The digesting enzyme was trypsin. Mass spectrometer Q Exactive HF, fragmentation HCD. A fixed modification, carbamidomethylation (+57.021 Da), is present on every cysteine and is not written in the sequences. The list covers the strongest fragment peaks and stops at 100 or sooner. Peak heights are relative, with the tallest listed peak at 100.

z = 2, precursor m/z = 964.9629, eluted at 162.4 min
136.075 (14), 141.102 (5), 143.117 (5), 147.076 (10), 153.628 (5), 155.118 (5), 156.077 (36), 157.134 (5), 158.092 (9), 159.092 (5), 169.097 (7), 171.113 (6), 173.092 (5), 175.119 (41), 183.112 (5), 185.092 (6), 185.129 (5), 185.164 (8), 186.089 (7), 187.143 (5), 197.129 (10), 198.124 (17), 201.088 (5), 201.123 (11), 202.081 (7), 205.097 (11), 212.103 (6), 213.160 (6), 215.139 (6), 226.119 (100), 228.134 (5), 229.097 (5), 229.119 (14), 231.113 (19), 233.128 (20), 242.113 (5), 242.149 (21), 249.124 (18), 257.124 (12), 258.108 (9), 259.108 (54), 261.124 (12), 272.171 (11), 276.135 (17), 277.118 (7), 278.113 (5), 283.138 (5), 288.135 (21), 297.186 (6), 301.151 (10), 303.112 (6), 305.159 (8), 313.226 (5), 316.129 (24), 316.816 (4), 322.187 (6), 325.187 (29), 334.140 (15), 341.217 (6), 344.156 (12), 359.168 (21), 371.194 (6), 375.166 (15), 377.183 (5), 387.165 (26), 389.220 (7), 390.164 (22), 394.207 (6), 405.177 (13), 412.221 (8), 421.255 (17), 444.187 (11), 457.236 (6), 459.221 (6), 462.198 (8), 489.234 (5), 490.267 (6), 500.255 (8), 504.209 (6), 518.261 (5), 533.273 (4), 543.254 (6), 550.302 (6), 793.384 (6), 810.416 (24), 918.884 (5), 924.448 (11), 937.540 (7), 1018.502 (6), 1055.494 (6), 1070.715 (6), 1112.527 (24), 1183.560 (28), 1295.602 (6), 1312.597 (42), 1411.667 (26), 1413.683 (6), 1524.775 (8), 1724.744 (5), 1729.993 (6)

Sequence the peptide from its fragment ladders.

At charge 2+, a precursor m/z of 964.9629 gives a neutral mass of 1927.911 Da.

y series read C-terminus first; origin at water plus a proton (19.018):
y1 175.119: +156.101 = R
y2 322.187: +147.068 = F
y3 421.255: +99.068 = V
y4 550.302: +129.047 = E
y6 810.416: +260.114 = tentatively L/I + M(+15.99), or P + Y, order unknown
y7 924.448: +114.032 = N
y8 1055.494: +131.046 = M
y9 1112.527: +57.033 = G
y10 1183.560: +71.033 = A
y11 1312.597: +129.037 = E
y12 1411.667: +99.070 = V
From the last y ion to the intact peptide (MH+): 517.25 = a stretch that the mass alone does not identify

b ladder, starting at 1.007 for a proton, read from the N-terminus:
b2 277.118: +276.111 = tentatively E + F, order unknown
b3 334.140: +57.022 = G
b4 405.177: +71.037 = A
b5 518.261: +113.084 = L/I

Result: [276.111 Da]GALVEAGMN[260.114 Da]EVFR, incomplete where a mass is shown. L is written for L/I.

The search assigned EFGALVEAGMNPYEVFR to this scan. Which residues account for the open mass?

EF accounts for the 276.111 gap (calc. 276.111).
PY accounts for the 260.114 gap (calc. 260.116).
Calculated mass 1927.914 Da; observed 1927.911 Da.

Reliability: secure
Matched peaks:
136.075 → imm(Y)
158.092 → y1-NH3
175.119 → y1
242.149 → internal-GAL
249.124 → a2
258.108 → internal-EAG
259.108 → b2-H2O
276.135 → internal-FGA
277.118 → b2
303.112 → internal-GMN
305.159 → y2-NH3
316.129 → b3-H2O
322.187 → y2
334.140 → b3
341.217 → internal-GALV
375.166 → internal-NPY
377.183 → a4
387.165 → b4-H2O
389.220 → internal-FGAL
390.164 → internal-PYE
405.177 → b4
421.255 → y3
489.234 → internal-PYEV
490.267 → a5
500.255 → b5-H2O
504.209 → internal-NPYE
518.261 → b5
533.273 → y4-NH3
550.302 → y4
793.384 → y6-NH3
810.416 → y6
924.448 → y7
1055.494 → y8
1112.527 → y9
1183.560 → y10
1312.597 → y11
1411.667 → y12